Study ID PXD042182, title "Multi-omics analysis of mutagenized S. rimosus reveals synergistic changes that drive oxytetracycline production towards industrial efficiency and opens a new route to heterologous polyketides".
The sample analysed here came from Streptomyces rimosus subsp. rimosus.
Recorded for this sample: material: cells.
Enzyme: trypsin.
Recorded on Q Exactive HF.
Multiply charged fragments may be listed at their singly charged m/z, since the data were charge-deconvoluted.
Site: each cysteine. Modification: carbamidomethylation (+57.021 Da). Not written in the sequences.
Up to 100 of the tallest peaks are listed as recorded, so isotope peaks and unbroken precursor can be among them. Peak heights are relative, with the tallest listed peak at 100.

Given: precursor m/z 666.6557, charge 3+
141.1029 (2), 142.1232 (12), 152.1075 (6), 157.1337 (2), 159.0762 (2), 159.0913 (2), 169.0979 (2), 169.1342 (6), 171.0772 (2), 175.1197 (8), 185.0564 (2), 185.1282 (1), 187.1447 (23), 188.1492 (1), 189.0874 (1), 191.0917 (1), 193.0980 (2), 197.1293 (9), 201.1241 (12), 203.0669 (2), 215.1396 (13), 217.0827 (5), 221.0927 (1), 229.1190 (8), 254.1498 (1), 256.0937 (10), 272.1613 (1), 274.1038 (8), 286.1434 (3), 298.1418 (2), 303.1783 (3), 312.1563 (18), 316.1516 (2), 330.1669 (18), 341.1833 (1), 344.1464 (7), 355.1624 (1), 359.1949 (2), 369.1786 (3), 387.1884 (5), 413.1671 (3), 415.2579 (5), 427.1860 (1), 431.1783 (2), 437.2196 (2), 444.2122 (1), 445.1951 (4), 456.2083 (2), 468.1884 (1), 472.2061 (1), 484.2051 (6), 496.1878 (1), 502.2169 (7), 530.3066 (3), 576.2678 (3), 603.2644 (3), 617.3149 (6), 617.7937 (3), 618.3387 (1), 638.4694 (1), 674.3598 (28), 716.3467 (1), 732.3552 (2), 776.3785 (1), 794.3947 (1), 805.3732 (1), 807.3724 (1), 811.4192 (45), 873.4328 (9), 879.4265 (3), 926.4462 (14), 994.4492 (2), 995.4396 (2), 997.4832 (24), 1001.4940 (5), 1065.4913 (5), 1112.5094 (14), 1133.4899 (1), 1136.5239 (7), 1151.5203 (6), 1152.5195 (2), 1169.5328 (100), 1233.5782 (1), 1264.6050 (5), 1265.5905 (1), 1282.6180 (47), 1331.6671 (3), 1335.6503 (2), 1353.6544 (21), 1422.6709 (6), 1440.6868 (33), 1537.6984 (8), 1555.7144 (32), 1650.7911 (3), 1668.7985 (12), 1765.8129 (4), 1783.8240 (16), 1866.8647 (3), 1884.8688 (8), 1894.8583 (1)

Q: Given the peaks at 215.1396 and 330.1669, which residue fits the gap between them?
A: Gap: 115.0273 | Match: aspartate (D) | Residue mass: 115.0269

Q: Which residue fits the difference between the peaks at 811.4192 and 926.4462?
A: Spacing 115.0270 -> aspartate (D), residue mass 115.0269.

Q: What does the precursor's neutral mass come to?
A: A neutral mass of 1996.945 Da follows from (m/z − 1.00728) × 3.

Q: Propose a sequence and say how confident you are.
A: LTDLDSAIGDADHGSNLQR (confidence 99%)

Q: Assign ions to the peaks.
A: 1169.5328 is y11 | 1282.6180 is y12 | 811.4192 is y7 | 1440.6868 is y14 | 1555.7144 is y15 | 674.3598 is y6 | 997.4832 is y9 | 187.1447 is a2 | 1353.6544 is y13 | 330.1669 is b3 | 312.1563 is b3-18 | 1783.8240 is y17 | 1112.5094 is y10 | 926.4462 is y8 | 215.1396 is b2 | 1668.7985 is y16 | 201.1241 is internal DL-28 | 256.0937 is internal DSA-18 | 197.1293 is b2-18 | 175.1197 is y1 | 1884.8688 is y18 | 274.1038 is internal DSA | 229.1190 is internal DL | 1537.6984 is y15-18 | 344.1464 is internal DLD | 1151.5203 is y11-18 | 1422.6709 is y14-18 | 217.0827 is internal TD | 1264.6050 is y12-18 | 387.1884 is internal LDSA | 445.1951 is internal TDLD | 1765.8129 is y17-18 | 530.3066 is y4 | 1866.8647 is y18-18 | 1650.7911 is y16-18 | 303.1783 is y2 | 576.2678 is y11-18(2+) | 431.1783 is internal DLDS | 185.0564 is internal DS-18 | 316.1516 is internal LDS | 1335.6503 is y13-18 | 203.0669 is internal DS | 1152.5195 is y11-18 13C | 157.1337 is internal AI-28 | 298.1418 is internal LDS-18 | 159.0762 is internal SA | 189.0874 is internal TD-28 | 188.1492 is a2 13C | 272.1613 is internal SAI | 794.3947 is y7-17 | 254.1498 is internal SAI-18 | 716.3467 is b7 | 1265.5905 is y12-17 | 185.1282 is internal AI

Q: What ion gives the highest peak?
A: The m/z 1169.5328 peak is y11, meaning the last 11 residues (GDADHGSNLQR), charge 1+.

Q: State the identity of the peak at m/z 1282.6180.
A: The ion observed at m/z 1282.6180 is y12. It represents the last 12 residues (IGDADHGSNLQR), charge 1+.